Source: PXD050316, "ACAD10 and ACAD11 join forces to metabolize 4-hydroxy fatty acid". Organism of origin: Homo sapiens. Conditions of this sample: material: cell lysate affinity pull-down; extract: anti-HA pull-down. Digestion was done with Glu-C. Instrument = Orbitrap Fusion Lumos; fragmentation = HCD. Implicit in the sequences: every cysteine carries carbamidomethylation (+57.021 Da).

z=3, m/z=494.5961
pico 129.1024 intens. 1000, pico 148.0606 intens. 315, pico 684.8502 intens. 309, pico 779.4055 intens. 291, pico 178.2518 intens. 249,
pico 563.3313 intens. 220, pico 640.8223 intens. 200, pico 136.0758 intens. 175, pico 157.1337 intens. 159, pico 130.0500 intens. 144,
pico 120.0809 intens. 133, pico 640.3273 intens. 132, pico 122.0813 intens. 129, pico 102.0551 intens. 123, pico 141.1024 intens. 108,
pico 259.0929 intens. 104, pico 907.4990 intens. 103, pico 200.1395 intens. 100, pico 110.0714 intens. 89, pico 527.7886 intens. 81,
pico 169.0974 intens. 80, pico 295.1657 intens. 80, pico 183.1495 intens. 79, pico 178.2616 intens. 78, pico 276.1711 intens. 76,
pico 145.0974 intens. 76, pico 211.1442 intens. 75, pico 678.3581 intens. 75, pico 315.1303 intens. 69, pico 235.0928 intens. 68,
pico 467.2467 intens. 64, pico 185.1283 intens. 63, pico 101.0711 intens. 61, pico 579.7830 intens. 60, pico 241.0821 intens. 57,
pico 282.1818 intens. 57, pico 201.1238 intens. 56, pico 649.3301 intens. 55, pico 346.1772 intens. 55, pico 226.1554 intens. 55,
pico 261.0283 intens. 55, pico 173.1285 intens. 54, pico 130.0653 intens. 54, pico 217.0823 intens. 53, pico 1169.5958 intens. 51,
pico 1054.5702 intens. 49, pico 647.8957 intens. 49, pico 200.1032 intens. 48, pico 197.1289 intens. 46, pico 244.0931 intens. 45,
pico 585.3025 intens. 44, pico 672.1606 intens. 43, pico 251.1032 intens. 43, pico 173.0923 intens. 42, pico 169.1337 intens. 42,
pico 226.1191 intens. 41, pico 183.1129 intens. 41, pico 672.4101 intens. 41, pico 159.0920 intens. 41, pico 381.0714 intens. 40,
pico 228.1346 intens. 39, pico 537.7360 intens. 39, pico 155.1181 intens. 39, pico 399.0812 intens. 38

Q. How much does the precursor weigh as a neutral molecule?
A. 1480.766 Da, obtained as 3 × (m/z − 1.00728).

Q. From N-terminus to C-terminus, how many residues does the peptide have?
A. Peptide length = 12 residues.

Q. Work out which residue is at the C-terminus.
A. The residue is glutamine (Q).

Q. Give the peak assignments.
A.
Q immonium: 101.07
F immonium: 120.08
y1-17: 130.05
a2: 157.13
b2: 185.13
AQD internal: 315.13
y8^2: 527.79
y4: 563.33
y9^2: 585.30
y10-18^2: 640.33
y10-17^2: 640.82
y10^2: 649.33
y5: 678.36
y11^2: 684.85
y6: 779.41
y7: 907.50
y8: 1054.57
y9: 1169.60

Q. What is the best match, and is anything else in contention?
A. IAQDFKTDLRFQ 99%

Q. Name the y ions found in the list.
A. y4, y5, y6, y7, y8, y9, y10 and y11.

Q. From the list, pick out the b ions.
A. b2.

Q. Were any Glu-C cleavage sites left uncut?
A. None were missed.

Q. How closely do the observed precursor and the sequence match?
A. The calculated m/z equals 494.5964; accordingly, the error equals -0.6 ppm.